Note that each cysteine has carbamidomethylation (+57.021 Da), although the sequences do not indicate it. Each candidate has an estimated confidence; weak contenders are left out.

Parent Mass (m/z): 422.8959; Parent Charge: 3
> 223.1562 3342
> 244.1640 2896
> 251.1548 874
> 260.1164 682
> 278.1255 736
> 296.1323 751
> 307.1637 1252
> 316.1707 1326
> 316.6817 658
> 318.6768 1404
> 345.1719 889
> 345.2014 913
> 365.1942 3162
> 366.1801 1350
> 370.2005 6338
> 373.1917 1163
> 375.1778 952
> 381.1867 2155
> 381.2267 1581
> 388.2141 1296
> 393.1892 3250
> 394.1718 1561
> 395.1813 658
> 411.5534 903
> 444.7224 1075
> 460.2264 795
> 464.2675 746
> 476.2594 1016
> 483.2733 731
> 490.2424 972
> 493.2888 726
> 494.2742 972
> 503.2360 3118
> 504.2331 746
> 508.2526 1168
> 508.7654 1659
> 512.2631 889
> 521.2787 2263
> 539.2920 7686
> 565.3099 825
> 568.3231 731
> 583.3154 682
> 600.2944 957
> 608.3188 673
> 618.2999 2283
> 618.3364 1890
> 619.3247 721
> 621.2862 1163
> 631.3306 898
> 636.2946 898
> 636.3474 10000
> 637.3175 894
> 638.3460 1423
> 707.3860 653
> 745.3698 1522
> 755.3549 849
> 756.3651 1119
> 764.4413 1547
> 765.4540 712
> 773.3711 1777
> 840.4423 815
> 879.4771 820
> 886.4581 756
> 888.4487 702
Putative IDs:
#1 HIHDKPGTHPK (very strong)
Mods: none
Theoretical neutral mass: 1265.6629 Da
Mass error: +2.3 ppm
Explained intensity: 63%
Backbone bonds with an ion: 8 of 10
Neutral mass: 1265.666 Da
Order not fixed by the main ion series: G7-T8, P10-K11
Identified fragments: 223.1562 (a2), 244.1640 (y2), 251.1548 (b2), 307.1637 (b5-18(2+)), 316.1707 (b5(2+)), 318.6768 (y6(2+)), 366.1801 (IHD internal), 370.2005 (b3-18), 381.1867 (HDK internal), 381.2267 (y3), 388.2141 (b3), 393.1892 (PGTH internal), 464.2675 (y4-18), 490.2424 (PGTHP internal), 494.2742 (IHDK internal), 503.2360 (b4), 508.7654 (y9(2+)), 512.2631 (b9(2+)), 521.2787 (y5-18), 539.2920 (y5), 565.3099 (y10(2+)), 618.3364 (y6-18), 619.3247 (y6-17), 631.3306 (b5), 636.3474 (y6), 764.4413 (y7), 879.4771 (y8), 886.4581 (b8)

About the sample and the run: In terms of species, the sample is from Adineta vaga. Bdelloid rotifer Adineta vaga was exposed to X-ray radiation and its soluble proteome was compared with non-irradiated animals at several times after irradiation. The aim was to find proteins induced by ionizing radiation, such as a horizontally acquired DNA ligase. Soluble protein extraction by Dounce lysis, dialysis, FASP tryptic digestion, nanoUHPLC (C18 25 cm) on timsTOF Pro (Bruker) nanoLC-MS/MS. The sample: material: whole animal soluble protein extract. Cleavage enzyme: trypsin. Recorded on timsTOF Pro.